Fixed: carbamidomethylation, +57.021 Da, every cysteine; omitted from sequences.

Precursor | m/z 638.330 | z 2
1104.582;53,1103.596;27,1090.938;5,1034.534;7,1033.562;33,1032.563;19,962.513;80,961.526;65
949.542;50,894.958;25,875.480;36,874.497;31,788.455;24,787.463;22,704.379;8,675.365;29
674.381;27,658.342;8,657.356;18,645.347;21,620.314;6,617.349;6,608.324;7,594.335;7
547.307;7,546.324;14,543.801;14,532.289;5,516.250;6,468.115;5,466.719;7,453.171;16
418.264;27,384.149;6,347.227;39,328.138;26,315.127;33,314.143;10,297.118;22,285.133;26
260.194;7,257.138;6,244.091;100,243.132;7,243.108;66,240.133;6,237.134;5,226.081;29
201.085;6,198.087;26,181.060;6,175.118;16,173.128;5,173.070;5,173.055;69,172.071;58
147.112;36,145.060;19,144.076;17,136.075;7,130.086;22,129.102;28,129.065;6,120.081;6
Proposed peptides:
1) (carb)-Q(deam)AASSLQQASLK	strong, 90%
Modified residues: carbamylation on the N-terminus and deamidation on Q1
Elemental formula: C52H90N16O21
Explained intensity: 46%
Protein: Stress-70 protein, mitochondrial (HSPA9, P38646)
Residues: 635-646
Order not shown by the fragments: none
Ions assigned: 147.112 (y1 +K), 260.194 (y2 +L), 347.227 (y3 +S), 418.264 (y4 +A), 546.324 (y5 +Q), 674.381 (y6 +Q), 787.463 (y7 +L), 874.497 (y8 +S), 961.526 (y9 +S), 1032.563 (y10 +A), 1103.596 (y11 +A), 173.055 (b1 +(carb)-Q(deam)), 244.091 (b2 +A), 315.127 (b3 +A), 129.102 (y1-H2O), 130.086 (y1-NH3), 657.356 (y6-NH3), 226.081 (b2-H2O), 297.118 (b3-H2O), 384.149 (b4-H2O), 145.060 (a1)

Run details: organism=Homo sapiens. The sample: run type: fraction series; strain: HEK293; material: cells; dose: 1 mg peptide; fraction: 04. enzyme=trypsin. Fragmentation type: HCD.